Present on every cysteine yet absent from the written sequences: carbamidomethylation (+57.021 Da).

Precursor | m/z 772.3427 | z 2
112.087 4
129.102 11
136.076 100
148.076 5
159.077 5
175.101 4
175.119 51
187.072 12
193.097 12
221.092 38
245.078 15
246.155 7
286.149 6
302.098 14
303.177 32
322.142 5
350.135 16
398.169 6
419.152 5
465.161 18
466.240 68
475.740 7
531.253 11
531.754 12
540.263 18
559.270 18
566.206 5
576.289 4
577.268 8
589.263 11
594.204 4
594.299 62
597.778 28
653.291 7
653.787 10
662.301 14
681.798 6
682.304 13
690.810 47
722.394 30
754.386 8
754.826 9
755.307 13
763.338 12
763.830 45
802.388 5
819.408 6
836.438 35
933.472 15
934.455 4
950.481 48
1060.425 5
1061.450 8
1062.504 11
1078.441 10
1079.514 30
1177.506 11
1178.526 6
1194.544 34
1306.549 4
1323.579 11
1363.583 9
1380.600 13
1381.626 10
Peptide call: YGEDENNKQYQR - confident
Molecular formula: C64H94N20O25
Share of listed intensity explained: 84%
Backbone bonds with an ion: 11 of 11
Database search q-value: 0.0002
Precursor neutral mass: 1542.671 Da
Ions assigned: {"112.087": "imm R-NH3", "136.076": "imm Y", "159.077": "int(GE-CO)", "175.119": "y1", "187.072": "int(GE)", "193.097": "a2", "221.092": "b2", "245.078": "int(ED)", "286.149": "y2-NH3", "302.098": "int(GED)", "303.177": "y2", "322.142": "a3", "350.135": "b3", "465.161": "b4", "466.240": "y3", "475.740": "y7^2+", "531.754": "y8-NH3^2+", "540.263": "y8^2+", "566.206": "a5", "576.289": "y4-H2O", "577.268": "y4-NH3", "589.263": "y9-NH3^2+", "594.204": "b5", "594.299": "y4", "597.778": "y9^2+", "653.291": "y10-H2O^2+", "653.787": "y10-NH3^2+", "662.301": "y10^2+", "681.798": "y11-H2O^2+", "690.810": "y11^2+", "722.394": "y5", "763.338": "p-H2O^2+", "763.830": "p-NH3^2+", "819.408": "y6-NH3", "836.438": "y6", "950.481": "y7", "1060.425": "b9-H2O", "1062.504": "y8-NH3", "1078.441": "b9", "1079.514": "y8", "1194.544": "y9", "1323.579": "y10", "1363.583": "y11-NH3", "1380.600": "y11"}

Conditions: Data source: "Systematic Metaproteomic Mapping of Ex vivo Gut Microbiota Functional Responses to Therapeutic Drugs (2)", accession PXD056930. Conditions of this sample: organism: human gut metagenome; material: feces (ex vivo cultured gut microbiota). The peptides come from proteins digested with trypsin. Instrument = Orbitrap Exploris 480; fragmentation = HCD.